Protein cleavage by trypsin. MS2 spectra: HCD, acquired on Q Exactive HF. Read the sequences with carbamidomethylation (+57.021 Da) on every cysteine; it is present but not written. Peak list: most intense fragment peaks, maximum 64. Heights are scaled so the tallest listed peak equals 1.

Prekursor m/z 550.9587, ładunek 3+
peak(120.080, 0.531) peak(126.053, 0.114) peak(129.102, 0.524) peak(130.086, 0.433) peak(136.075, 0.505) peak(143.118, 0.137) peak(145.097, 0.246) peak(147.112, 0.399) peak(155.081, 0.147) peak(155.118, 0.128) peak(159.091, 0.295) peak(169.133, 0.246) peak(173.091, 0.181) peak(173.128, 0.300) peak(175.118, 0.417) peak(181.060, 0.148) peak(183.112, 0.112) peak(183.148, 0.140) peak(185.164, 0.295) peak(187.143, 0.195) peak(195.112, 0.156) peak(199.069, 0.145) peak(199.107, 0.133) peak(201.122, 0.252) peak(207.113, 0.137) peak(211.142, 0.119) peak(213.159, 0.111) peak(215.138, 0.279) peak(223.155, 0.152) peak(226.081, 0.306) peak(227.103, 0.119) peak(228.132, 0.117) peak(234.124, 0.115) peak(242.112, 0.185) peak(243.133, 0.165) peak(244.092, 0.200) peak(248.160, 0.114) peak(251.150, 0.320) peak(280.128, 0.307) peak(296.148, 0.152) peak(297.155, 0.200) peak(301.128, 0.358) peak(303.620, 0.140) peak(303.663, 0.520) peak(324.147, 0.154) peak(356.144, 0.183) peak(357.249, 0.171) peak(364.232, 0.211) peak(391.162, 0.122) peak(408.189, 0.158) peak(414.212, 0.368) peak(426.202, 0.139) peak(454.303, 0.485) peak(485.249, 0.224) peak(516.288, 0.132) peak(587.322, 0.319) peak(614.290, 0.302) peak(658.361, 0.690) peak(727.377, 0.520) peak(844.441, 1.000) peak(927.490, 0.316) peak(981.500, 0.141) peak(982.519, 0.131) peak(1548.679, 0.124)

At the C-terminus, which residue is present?
Arginine (R)

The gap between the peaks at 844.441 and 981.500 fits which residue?
The gap is 137.059, which matches histidine (H), residue mass 137.059.

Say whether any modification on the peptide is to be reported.
Modifications to report: none.

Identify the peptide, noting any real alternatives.
- ENVTLLHWAAINNR | confident, 99%

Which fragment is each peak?
844.441 y(7)
658.361 y(6)
175.118 y(1)
414.212 y(7)-NH3++
587.322 y(5)
226.081 b(2)-H2O
159.091 immonium W
364.232 int. LLH
244.092 b(2)
981.500 y(8)
426.202 b(4)-H2O
516.288 y(4)
Likely also present: ATSILEFYR, 2+, precursor 550.29. Ions: b(2) 173.091, y(3) 485.249, y(4) 614.290, y(5) 727.377, y(7) 927.490